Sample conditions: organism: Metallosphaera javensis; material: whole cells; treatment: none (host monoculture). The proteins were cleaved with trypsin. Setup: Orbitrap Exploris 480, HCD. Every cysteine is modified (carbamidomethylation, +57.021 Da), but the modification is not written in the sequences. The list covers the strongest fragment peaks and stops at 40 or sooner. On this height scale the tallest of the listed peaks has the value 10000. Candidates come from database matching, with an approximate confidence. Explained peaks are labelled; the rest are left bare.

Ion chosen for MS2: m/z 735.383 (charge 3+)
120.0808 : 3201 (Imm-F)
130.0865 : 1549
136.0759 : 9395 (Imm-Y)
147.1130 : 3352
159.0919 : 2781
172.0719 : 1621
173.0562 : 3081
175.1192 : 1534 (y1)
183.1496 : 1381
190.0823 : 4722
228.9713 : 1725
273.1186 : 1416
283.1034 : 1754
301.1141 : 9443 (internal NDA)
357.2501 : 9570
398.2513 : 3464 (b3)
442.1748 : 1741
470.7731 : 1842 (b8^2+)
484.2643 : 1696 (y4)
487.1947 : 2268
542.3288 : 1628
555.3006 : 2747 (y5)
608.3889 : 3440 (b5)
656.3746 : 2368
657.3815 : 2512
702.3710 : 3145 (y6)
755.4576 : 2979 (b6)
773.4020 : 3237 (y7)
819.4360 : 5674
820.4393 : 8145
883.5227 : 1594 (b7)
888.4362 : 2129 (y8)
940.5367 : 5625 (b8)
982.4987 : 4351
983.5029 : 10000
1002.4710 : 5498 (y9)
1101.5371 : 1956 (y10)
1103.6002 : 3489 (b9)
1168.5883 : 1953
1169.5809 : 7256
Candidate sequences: {"RLQPLFQGYVNDAFATAHR": 0.99}
Formula: C100H150N30O27
Calculated mass: 2203.1287 Da
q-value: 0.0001
Neutral mass: 2203.127 Da